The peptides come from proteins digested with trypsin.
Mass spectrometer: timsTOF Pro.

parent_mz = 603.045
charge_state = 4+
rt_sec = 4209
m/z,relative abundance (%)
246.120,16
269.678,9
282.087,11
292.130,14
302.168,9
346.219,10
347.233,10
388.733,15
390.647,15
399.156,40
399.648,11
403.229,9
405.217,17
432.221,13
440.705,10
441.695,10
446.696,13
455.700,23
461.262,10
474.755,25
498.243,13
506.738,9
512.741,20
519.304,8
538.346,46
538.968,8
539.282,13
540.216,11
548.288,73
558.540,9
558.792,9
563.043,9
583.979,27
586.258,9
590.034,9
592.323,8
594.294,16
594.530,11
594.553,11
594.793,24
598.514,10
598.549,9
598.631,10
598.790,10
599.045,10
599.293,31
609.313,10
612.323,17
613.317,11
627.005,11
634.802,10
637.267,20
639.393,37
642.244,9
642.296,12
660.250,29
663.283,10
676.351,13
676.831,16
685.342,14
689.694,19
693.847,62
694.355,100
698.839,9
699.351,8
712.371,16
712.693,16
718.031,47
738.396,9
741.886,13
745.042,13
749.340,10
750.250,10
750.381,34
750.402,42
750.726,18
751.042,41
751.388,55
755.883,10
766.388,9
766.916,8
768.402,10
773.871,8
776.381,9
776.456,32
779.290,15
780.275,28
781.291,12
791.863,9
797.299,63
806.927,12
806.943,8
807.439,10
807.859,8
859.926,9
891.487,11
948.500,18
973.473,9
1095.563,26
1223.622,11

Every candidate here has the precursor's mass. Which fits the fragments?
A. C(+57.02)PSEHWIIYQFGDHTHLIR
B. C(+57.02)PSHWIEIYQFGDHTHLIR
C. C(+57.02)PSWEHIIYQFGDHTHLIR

Result: C, C(+57.02)PSWEHIIYQFGDHTHLIR. Tally of matched b and y ions: 20 for A, 17 for B and 22 for C.

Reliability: 0.99
Peak annotations:
269.68: y4(2+)
292.13: int YQ
388.73: y6(2+)
399.16: b6(2+)
405.22: int IYQ
446.70: b7-H2O(2+)
455.70: b7(2+)
474.76: y8(2+)
538.35: y4
539.28: y9-H2O(2+)
548.29: y9(2+)
583.98: y14(3+)
598.55: p-H2O(4+)
598.79: p-NH3(4+)
599.05: p-NH3(4+)+i
612.32: y10(2+)
639.39: y5
642.24: b5-H2O
660.25: b5
685.34: y11-NH3(2+)
693.85: y11(2+)
694.36: y11(2+)+i
718.03: y17(3+)
741.89: y12-NH3(2+)
750.38: y18(3+)
750.40: y12(2+)
776.46: y6
779.29: b6-H2O
797.30: b6
806.93: y13(2+)
891.49: y7
948.50: y8
1095.56: y9
1223.62: y10